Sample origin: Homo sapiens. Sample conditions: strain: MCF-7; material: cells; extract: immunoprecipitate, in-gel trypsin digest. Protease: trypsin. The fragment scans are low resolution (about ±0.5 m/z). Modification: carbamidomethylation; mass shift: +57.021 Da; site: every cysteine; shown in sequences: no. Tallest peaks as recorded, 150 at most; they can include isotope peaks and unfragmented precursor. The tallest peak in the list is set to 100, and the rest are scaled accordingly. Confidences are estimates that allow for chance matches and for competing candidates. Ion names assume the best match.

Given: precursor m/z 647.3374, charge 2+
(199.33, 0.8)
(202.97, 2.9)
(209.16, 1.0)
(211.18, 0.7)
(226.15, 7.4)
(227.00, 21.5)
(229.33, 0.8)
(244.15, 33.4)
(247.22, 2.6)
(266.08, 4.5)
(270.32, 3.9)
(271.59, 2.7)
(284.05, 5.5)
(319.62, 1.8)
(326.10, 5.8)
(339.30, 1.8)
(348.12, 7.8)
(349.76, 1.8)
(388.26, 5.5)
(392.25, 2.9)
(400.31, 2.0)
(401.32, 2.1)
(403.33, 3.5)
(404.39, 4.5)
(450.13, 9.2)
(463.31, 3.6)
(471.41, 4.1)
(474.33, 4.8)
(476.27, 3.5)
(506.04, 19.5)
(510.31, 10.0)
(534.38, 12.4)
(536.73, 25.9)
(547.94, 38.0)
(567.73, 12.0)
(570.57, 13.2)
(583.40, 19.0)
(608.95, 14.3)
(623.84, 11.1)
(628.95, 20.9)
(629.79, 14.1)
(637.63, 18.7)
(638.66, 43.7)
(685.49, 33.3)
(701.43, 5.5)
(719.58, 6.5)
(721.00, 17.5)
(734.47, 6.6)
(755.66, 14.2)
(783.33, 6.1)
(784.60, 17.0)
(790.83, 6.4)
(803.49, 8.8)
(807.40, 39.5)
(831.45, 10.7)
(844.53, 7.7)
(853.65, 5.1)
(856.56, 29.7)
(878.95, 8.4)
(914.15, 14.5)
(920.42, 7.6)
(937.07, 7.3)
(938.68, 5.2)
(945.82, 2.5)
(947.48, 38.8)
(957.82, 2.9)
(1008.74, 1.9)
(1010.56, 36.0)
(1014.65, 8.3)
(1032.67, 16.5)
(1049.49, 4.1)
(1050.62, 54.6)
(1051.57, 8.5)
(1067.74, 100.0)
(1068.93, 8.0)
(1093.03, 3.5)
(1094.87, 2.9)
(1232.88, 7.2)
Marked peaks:
244.15  y2 +PK
471.41  y4 +NL
570.57  y5 +V
685.49  y6 +D
784.60  y7 +V
1010.56  y9 +PE
506.04  y9++
1067.74  y10 +G
534.38  y10++
227.00  b2 +(+26.02)-AE
284.05  b3 +G
510.31  b5 +PE
1050.62  b10
226.15  y2-H2O
339.30  y3-H2O
209.16  b2-H2O
266.08  b3-H2O
920.42  b9-NH3
1032.67  b10-H2O
638.66  p-H2O++
1051.57  b10 M+1
1068.93  y10 M+1
Putative peptide: (+26.02)-AEGPEVDVNLPK, probability 75%